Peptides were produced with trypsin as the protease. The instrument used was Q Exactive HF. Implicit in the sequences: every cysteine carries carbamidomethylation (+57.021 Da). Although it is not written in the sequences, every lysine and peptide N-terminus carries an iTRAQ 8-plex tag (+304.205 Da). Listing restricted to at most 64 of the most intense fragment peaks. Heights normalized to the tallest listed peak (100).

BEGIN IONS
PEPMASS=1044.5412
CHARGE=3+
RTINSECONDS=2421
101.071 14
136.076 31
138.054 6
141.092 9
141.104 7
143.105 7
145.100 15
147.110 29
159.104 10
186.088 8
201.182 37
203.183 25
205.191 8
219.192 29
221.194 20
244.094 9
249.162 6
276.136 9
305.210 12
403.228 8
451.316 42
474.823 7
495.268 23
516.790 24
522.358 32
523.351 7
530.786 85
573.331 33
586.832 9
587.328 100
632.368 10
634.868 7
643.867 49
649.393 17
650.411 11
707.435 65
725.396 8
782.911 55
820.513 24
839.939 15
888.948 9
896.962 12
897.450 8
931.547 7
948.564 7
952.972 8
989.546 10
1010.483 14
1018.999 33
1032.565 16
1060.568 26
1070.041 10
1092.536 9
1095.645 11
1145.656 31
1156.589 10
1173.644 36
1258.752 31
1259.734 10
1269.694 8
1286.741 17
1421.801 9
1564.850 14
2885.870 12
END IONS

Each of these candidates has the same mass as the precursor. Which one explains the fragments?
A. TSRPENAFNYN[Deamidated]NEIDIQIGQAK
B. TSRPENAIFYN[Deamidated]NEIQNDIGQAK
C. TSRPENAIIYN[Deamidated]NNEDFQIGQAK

C, peptide TSRPENAIIYN[Deamidated]NNEDFQIGQAK. Series b and y, matched ions: 12 for A, 12 for B and 23 for C.

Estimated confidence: 95%
Peaks accounted for:
101.071,immonium Q
136.076,immonium Y
186.088,int NA
244.094,int EN
276.136,int FQ
305.210,cleaved tag
451.316,y_1
495.268,b_6^2
522.358,y_2
530.786,b_7^2
587.328,b_8^2
632.368,b_3-17
634.868,b_9-18^2
643.867,b_9^2
649.393,b_3
650.411,y_3
707.435,y_4
725.396,b_10^2
782.911,b_11^2
820.513,y_5
839.939,b_12^2
896.962,b_13^2
931.547,y_6-17
948.564,y_6
952.972,b_14-17^2
989.546,b_6
1010.483,b_15-17^2
1018.999,b_15^2
1060.568,b_7
1092.536,b_16^2
1095.645,y_7
1145.656,a_8
1173.644,b_8
1269.694,b_9-17
1286.741,b_9
1564.850,b_11